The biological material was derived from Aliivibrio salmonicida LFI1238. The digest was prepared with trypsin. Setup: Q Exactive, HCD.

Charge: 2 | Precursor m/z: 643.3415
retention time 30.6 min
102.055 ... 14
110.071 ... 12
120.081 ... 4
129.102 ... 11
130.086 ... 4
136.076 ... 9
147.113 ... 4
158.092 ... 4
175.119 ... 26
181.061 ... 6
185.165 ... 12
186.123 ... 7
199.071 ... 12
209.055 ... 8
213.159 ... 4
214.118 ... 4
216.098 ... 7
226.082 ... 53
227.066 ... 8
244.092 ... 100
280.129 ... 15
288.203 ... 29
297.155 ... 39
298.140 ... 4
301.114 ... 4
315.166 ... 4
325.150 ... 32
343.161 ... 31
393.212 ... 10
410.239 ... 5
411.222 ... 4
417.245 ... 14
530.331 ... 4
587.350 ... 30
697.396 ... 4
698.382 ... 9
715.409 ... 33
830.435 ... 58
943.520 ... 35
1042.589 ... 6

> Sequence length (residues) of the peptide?
Length: 11 residues.

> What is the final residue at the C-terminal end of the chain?
R = arginine.

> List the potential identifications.
ENVIDQGIEIR
How sure: firm, 99%
Competing matches: none

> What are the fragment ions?
a1 102.06
y1-NH3 158.09
y1 175.12
internal VI-CO 185.17
internal NV-CO 186.12
internal VI 213.16
internal NV 214.12
a2 216.10
b2-H2O 226.08
b2-NH3 227.07
b2 244.09
y2 288.20
internal DQG 301.11
a3 315.17
b3-H2O 325.15
b3 343.16
y3 417.25
y4 530.33
y5 587.35
y6-H2O 697.40
y6-NH3 698.38
y6 715.41
y7 830.44
y8 943.52
y9 1042.59